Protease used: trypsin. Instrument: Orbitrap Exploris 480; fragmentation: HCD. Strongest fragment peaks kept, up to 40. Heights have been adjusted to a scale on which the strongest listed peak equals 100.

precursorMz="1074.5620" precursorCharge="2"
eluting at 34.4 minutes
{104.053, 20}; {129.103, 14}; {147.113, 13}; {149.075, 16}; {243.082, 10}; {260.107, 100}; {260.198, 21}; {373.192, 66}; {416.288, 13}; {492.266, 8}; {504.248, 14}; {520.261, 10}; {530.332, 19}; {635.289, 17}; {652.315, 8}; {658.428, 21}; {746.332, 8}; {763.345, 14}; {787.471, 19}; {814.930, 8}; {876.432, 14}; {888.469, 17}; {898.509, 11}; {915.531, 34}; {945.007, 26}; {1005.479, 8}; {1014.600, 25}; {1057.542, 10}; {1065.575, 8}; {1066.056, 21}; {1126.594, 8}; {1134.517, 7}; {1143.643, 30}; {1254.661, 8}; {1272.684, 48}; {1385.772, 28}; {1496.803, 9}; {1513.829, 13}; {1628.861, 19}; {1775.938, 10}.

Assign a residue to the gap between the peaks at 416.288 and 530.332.
For a gap of 114.044, the match is asparagine (N), with residue mass 114.043.

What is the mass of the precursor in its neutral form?
Subtract 1.00728 from the m/z and multiply the result by 2: 2147.109 Da.

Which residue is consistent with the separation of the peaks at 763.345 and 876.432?
Spacing 113.087 -> leucine or isoleucine (L/I), residue mass 113.084.

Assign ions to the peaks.
y1+ 147.11; y2+ 260.20; y4+ 416.29; y5+ 530.33; y6+ 658.43; y7+ 787.47; y8+ 915.53; y9+ 1014.60; y10+ 1143.64; y11+ 1272.68; y12+ 1385.77; y13+ 1513.83; y14+ 1628.86; y14++ 814.93; y15+ 1775.94; y15++ 888.47; y16++ 945.01; b2+ 260.11; b3+ 373.19; b4+ 520.26; b5+ 635.29; b6+ 763.35; b7+ 876.43; b8+ 1005.48; b9+ 1134.52; y1-H2O+ 129.10; y8-NH3+ 898.51; y13-NH3+ 1496.80; b2-NH3+ 243.08; a4+ 492.27; p-NH3++ 1066.06; int QLFD 504.25; immonium M 104.05

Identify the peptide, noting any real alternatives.
MQLFDQLEEVQEKNGVIK (confident)

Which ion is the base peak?
The peak at m/z 260.107 belongs to b2+, i.e. the first 2 residues (MQ), charge 1+.

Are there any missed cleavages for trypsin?
Yes: after K13 (1 in all).

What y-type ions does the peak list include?
y1, y2, y4, y5, y6, y7, y8, y9, y10, y11, y12, y13, y14, y15 and y16.

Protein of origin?
Small ribosomal subunit protein bS1 (rpsA, Q726F8, Nitratidesulfovibrio vulgaris), residues 108 to 125.